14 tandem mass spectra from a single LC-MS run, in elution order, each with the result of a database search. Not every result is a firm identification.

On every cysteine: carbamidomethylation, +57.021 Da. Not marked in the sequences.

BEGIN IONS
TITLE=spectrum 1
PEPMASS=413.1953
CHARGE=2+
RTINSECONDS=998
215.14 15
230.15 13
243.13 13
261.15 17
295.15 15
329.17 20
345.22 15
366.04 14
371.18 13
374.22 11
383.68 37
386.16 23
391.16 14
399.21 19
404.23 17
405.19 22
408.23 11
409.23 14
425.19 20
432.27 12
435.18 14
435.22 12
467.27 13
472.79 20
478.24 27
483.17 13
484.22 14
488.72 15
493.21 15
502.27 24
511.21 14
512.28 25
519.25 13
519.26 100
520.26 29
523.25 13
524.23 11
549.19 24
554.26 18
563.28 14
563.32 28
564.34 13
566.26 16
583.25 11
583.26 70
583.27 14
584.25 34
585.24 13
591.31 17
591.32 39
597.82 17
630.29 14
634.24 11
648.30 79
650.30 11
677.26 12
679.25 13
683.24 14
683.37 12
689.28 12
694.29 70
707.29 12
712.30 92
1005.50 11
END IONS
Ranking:
1. IETGMM[+15.9949]K, probability 55%
2. IETGM[+15.9949]MK, probability 30%
The peaks do not settle the modification site.
Protein's organism: Candidatus Lokiarchaeum
Neutral mass: 824.376 Da
What each peak is for the leading candidate:
mz,ion
519.26,y5-CH4SO
712.30,y6
694.29,y6-H2O
583.26,y5
425.19,y3
215.14,a2
243.13,b2

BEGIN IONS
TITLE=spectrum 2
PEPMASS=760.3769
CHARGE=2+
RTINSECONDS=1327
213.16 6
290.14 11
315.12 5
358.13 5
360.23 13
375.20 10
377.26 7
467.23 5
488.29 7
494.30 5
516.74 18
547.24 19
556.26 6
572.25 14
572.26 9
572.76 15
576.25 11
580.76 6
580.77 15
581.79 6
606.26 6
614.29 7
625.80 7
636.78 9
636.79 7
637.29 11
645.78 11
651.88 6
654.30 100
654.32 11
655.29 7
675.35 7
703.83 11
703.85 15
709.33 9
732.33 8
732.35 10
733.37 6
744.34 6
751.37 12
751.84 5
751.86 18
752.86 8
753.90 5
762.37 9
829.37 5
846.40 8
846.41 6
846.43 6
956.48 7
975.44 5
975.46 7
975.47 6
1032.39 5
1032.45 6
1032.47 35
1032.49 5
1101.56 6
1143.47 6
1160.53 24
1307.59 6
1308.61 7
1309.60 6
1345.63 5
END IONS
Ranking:
1. IVFQGENGKQEDR, probability 99%
Molecular formula: C64H102N20O23
Matched intensity: 57%
Protein's organism: Candidatus Lokiarchaeum
Neutral mass: 1518.739 Da
What each peak is:
mz,ion
654.30,y11²⁺
1032.47,y9
1160.53,y10
547.24,y4
516.74,y9²⁺
751.86,precursor-NH3²⁺
580.77,y10²⁺
572.76,y10-NH3²⁺ iso1
572.25,y10-NH3²⁺
360.23,b3
751.37,precursor-H2O²⁺
703.83,y12²⁺
645.78,y11-NH3²⁺
375.20,internal-VFQ
846.40,y7
488.29,b4
675.35,y5
956.48,b9-NH3
1307.59,y11
1101.56,b10
213.16,b2
829.37,y7-NH3
358.13,internal-GENG
975.44,y8
1345.63,b12

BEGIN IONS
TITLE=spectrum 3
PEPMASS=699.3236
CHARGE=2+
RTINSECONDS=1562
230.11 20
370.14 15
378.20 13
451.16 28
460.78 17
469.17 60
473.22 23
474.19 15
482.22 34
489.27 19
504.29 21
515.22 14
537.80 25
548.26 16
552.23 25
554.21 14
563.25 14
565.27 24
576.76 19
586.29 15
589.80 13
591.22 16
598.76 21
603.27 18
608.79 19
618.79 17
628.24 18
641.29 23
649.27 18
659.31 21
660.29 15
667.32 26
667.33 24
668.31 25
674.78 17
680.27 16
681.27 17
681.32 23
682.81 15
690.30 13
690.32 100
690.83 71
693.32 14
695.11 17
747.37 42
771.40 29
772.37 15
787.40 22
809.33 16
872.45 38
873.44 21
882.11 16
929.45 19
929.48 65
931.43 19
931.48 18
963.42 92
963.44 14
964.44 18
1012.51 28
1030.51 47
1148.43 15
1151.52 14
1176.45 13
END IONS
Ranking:
1. YGM[+15.9949]TGTAPEGLER, probability 90%
Molecular formula: C58H92N16O22S
Matched intensity: 31%
Protein's organism: Candidatus Lokiarchaeum
Neutral mass: 1396.633 Da
What each peak is:
mz,ion
690.32,precursor-H2O²⁺
929.48,y9
469.17,b4
1030.51,y10
872.45,y8
771.40,y7
451.16,b4-H2O
1012.51,y10-H2O
667.32,precursor-CH4SO²⁺
608.79,y12-H2O²⁺
680.27,b7-H2O
586.29,y5-NH3
563.25,b6-CH4SO

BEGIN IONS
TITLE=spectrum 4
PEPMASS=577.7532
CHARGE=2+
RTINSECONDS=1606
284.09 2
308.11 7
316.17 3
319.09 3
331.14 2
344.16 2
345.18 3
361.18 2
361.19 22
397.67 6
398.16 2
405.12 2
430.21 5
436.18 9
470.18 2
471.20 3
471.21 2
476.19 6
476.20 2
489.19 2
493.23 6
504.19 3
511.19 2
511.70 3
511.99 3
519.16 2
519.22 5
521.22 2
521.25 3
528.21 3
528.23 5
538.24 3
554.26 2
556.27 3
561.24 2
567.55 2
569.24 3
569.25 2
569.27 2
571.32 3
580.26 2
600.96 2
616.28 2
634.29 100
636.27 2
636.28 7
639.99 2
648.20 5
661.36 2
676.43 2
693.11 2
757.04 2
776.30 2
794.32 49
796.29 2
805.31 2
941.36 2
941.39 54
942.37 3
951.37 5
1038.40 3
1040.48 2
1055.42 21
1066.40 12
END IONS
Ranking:
1. VNFCPTCEK, probability 99%
Molecular formula: C48H75N13O16S2
Matched intensity: 67%
Protein's organism: Candidatus Lokiarchaeum
Neutral mass: 1153.492 Da
What each peak is:
mz,ion
634.29,y5
941.39,y7
794.32,y6
361.19,b3
1055.42,y8
436.18,y3
308.11,internal-FC
397.67,y6²⁺
519.22,y4-H2O
471.20,y7²⁺
504.19,b4-NH3
1038.40,y8-NH3
569.24,precursor-NH3²⁺
616.28,y5-H2O
344.16,b3-NH3
776.30,y6-H2O

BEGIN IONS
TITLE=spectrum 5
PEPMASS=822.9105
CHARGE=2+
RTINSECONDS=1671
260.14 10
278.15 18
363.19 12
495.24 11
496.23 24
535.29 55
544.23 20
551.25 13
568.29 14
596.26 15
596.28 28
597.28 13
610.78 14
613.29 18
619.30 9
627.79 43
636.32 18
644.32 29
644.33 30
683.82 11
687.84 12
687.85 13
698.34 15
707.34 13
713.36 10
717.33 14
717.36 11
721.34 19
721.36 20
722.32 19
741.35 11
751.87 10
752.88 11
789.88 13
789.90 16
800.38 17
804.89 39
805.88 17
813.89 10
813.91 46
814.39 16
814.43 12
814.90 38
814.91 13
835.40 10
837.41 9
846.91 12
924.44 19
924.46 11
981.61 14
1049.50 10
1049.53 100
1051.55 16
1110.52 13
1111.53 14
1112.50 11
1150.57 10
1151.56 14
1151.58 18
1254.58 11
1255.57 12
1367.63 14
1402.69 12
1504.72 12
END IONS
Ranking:
1. AAAGSHTGSLAADGSIMK, probability 99%
Molecular formula: C67H113N21O25S
Matched intensity: 40%
Protein's organism: Candidatus Lokiarchaeum
Neutral mass: 1643.806 Da
What each peak is:
mz,ion
1049.53,y11
535.29,y5
627.79,b15²⁺
644.32,y13²⁺
596.28,b7
721.36,y7
722.32,b9-H2O
278.15,y2
814.39,precursor-NH3²⁺
1111.53,b13 iso1
1110.52,b13
707.34,y15-H2O²⁺
687.84,y14²⁺
924.46,b11
1254.58,b15
495.24,b6
260.14,y2-H2O
751.87,y16²⁺
813.89,precursor-H2O²⁺
835.40,b10-H2O
1150.57,y12

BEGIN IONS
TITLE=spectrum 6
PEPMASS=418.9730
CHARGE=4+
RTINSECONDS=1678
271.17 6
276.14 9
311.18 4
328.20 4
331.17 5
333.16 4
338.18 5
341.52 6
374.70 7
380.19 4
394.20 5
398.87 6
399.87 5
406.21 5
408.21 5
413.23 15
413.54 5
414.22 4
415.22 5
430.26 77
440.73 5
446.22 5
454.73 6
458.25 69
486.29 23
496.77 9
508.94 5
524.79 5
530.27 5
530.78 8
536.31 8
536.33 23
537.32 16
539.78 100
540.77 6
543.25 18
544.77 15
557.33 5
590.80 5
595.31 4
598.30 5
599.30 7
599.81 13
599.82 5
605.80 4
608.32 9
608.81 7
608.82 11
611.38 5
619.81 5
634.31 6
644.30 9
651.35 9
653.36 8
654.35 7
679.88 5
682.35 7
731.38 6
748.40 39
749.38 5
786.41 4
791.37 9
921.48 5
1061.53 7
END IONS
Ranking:
1. RGPFHSSRPDTFLR, probability 99%
Molecular formula: C74H113N25O20
Matched intensity: 58%
Protein's organism: Candidatus Lokiarchaeum
Neutral mass: 1671.863 Da
What each peak is:
mz,ion
539.78,y9²⁺
430.26,a4
458.25,b4
748.40,y6
599.81,y10-NH3²⁺
608.82,y10²⁺ iso1
651.35,y5
608.32,y10²⁺
536.31,y4
530.78,y9-H2O²⁺
682.35,b6
1061.53,y9-NH3
374.70,y6²⁺
634.31,y5-NH3
454.73,b8-NH3²⁺
341.52,b9³⁺
271.17,y2-NH3
731.38,y6-NH3
413.54,b11³⁺
331.17,internal-SSR
619.81,b11²⁺
595.31,b5
333.16,b6-NH3²⁺

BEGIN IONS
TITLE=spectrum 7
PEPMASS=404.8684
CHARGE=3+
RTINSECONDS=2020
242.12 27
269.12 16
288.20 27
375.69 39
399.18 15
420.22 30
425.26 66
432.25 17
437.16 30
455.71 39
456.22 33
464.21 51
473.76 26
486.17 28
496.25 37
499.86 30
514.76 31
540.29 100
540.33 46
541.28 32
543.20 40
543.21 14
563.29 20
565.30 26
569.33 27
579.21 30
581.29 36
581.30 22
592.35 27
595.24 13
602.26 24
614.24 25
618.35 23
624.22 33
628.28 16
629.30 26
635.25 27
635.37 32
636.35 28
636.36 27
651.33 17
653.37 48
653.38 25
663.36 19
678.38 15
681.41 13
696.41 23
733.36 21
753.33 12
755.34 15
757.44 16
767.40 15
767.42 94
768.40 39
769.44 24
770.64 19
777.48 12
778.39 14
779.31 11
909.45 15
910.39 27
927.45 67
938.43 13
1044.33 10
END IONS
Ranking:
1. WVCNLDHIR, probability 99%
Molecular formula: C53H81N17O14S
Matched intensity: 33%
Protein's organism: Candidatus Lokiarchaeum
Neutral mass: 1211.583 Da
What each peak is:
mz,ion
540.29,y4
767.42,y6
927.45,y7
425.26,y3
653.37,y5
543.20,b4-NH3
455.71,y7-NH3²⁺
375.69,y6-NH3²⁺
635.37,y5-H2O
636.35,y5-NH3
288.20,y2
909.45,y7-H2O

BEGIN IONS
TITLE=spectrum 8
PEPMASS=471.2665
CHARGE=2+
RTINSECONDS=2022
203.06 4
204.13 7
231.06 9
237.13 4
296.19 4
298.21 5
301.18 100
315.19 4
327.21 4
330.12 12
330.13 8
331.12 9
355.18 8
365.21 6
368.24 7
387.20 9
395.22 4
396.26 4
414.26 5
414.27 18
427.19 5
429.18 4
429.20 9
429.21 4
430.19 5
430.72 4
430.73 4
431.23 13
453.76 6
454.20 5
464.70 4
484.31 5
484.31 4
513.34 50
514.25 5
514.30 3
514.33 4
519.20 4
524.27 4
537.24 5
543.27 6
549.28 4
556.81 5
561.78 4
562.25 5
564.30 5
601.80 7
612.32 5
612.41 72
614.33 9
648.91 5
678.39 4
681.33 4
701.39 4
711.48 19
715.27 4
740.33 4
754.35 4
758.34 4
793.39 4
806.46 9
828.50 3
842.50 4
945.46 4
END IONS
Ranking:
1. DDVVVIPGK, probability 99%
Molecular formula: C42H72N10O14
Matched intensity: 52%
Protein's organism: Candidatus Lokiarchaeum
Neutral mass: 940.518 Da
What each peak is:
mz,ion
301.18,y3
612.41,y6
513.34,y5
711.48,y7
414.27,y4
231.06,b2
429.20,b4
330.13,b3
204.13,y2
298.21,internal-VVV
396.26,y4-H2O

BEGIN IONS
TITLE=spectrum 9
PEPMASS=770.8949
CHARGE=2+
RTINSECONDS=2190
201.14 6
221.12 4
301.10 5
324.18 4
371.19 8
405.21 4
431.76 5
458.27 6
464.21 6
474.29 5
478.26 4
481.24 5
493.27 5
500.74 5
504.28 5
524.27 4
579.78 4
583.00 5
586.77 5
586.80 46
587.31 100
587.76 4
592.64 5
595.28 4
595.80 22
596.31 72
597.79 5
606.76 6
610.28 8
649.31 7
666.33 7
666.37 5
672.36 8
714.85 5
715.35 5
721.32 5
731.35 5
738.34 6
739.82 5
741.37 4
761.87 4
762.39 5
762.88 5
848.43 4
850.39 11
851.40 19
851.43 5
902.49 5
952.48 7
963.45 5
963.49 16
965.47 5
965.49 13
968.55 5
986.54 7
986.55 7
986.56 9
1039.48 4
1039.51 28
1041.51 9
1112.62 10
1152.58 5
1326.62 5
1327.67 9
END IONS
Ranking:
1. LTSSLSTLQENYGK, probability 99%
Molecular formula: C66H109N17O25
Matched intensity: 15%
Protein's organism: Candidatus Lokiarchaeum
Neutral mass: 1539.775 Da
What each peak is:
mz,ion
1039.51,y9
610.28,y5
672.36,b7-H2O
371.19,b4-H2O
952.48,y8
738.34,y6
464.21,y4-NH3
851.43,y7
762.39,precursor-NH3²⁺
1152.58,y10
481.24,y4
721.32,y6-NH3

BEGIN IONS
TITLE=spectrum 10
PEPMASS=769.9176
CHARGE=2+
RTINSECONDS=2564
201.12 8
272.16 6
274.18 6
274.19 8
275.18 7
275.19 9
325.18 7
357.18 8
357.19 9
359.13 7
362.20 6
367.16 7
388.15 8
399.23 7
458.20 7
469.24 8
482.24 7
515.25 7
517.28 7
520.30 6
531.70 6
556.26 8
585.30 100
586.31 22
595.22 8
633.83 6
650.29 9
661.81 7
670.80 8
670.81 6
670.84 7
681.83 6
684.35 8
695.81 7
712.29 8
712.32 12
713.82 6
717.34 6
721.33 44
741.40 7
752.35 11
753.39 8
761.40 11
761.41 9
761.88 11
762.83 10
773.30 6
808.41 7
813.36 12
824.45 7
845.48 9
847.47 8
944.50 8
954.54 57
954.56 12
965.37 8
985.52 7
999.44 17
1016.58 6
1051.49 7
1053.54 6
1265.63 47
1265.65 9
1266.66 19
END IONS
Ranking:
1. RAEIDPNILQDVR, probability 90%
Molecular formula: C65H111N21O22
Matched intensity: 27%
Protein's organism: Candidatus Lokiarchaeum
Neutral mass: 1537.821 Da
What each peak is:
mz,ion
585.30,b5
954.54,y8
1265.65,b11
357.19,b3
761.41,precursor-NH3²⁺
274.19,y2
517.28,y4

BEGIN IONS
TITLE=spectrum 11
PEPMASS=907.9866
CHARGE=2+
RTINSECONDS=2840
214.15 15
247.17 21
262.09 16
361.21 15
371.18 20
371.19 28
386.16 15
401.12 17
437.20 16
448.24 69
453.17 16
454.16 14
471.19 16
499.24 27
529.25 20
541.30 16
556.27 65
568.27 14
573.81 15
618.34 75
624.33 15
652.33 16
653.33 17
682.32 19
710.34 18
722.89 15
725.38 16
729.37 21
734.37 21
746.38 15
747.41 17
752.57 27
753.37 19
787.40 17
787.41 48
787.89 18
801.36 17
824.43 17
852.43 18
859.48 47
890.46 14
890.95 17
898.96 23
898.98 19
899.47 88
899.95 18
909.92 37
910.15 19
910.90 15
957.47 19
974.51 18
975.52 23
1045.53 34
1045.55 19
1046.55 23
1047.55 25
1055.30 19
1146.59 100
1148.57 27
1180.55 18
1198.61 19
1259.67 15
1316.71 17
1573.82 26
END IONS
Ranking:
1. LQEQGLTADLQGISDVK, probability 99%
Molecular formula: C77H131N21O29
Matched intensity: 53%
Protein's organism: Candidatus Lokiarchaeum
Neutral mass: 1813.959 Da
What each peak is:
mz,ion
1146.59,y11
899.47,precursor-NH3²⁺
618.34,y6
448.24,y4
556.27,b5
787.41,y15²⁺
859.48,y8
371.19,b3
499.24,b4
1573.82,y15
1047.55,y10 iso2
1046.55,y10 iso1
729.37,y7-NH3
1045.55,y10
753.37,b7-NH3
898.98,precursor-H2O²⁺
974.51,y9
824.43,b8-NH3
1316.71,y13
652.33,b6-NH3
722.89,y14²⁺
1259.67,y12
361.21,y3
214.15,a2
573.81,y11²⁺

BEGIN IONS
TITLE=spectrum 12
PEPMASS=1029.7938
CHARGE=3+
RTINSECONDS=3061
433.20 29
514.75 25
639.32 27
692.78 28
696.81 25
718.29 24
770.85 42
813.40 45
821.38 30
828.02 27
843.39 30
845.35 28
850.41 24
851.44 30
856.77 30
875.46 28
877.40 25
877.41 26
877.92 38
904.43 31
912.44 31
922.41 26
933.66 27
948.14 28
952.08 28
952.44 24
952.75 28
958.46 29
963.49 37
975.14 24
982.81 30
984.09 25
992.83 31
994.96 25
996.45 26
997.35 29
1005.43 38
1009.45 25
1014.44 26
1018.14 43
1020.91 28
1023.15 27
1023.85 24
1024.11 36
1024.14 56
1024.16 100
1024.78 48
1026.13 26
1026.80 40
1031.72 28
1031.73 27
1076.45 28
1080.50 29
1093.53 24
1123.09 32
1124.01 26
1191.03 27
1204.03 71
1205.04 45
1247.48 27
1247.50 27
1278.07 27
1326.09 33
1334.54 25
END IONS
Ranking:
1. SFYGGLDVVKDDENLTSQDYCTFEER, probability 60%
Neutral mass: 3086.360 Da
What each peak is:
mz,ion
1204.03,b21²⁺
1024.11,precursor-NH3³⁺
821.38,b8-H2O
433.20,y3
1247.50,y9
1124.01,b20²⁺
877.41,b16²⁺
1334.54,y10
718.29,y11²⁺

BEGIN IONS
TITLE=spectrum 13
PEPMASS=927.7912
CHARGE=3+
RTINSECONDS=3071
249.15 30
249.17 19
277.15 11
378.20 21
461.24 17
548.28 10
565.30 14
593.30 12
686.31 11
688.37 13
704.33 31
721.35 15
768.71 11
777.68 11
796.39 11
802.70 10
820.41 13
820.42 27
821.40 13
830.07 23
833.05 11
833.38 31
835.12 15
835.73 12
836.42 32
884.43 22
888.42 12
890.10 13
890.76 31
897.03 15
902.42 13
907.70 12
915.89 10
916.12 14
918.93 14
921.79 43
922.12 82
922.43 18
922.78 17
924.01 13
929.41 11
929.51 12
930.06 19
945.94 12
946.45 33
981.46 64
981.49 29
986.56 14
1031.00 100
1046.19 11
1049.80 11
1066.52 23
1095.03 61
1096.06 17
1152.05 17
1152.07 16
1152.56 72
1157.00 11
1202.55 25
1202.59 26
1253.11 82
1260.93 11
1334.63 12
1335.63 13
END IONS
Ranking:
1. IYTTNGAVADYFSTYGVTDISNPRR, probability 90%
Molecular formula: C123H185N33O41
Matched intensity: 46%
Protein's organism: Candidatus Lokiarchaeum
Neutral mass: 2780.352 Da
What each peak is:
mz,ion
1031.00,y18²⁺
922.12,precursor-NH3³⁺
1253.11,y23²⁺
981.46,y17²⁺
1095.03,y20²⁺
921.79,precursor-H2O³⁺
704.33,b7-NH3
820.42,b8
1202.59,y22²⁺
1066.52,y19²⁺
378.20,b3
1152.05,y21²⁺
461.24,b4-H2O
721.35,b7
565.30,a5
1334.63,y24²⁺
945.94,y16²⁺
888.42,y15²⁺
593.30,b5

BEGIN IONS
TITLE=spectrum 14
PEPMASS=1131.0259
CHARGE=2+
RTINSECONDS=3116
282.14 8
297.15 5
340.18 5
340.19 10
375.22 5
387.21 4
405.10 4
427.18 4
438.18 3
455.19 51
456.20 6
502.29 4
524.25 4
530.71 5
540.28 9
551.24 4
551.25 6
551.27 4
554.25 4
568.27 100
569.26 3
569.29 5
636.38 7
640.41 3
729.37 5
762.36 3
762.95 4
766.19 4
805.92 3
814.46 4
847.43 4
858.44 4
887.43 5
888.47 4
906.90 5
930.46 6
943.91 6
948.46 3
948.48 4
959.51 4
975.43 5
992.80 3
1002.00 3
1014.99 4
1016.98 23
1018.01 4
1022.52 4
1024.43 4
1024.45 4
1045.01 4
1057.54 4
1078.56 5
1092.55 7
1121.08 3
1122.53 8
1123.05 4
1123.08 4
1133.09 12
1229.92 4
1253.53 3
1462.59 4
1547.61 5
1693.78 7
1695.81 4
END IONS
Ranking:
1. NNPEIPEDDDITDASFIIDK, probability 90%
Molecular formula: C97H149N23O39
Matched intensity: 44%
Protein's organism: Candidatus Lokiarchaeum
Neutral mass: 2260.037 Da
What each peak is:
mz,ion
568.27,b5
455.19,b4
1016.98,y18²⁺
340.19,internal-PEI
1693.78,y15
551.25,b5-NH3
375.22,y3

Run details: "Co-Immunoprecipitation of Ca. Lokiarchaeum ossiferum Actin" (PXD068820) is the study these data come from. Sample: Candidatus Lokiarchaeum ossiferum. Recorded for this sample: material: formaldehyde-crosslinked cell lysate; treatment: anti-Lokiactin antibody pull-down; extract: immunoprecipitation, on-bead digest. enzyme=trypsin. What were the spectra measured on? timsTOF HT.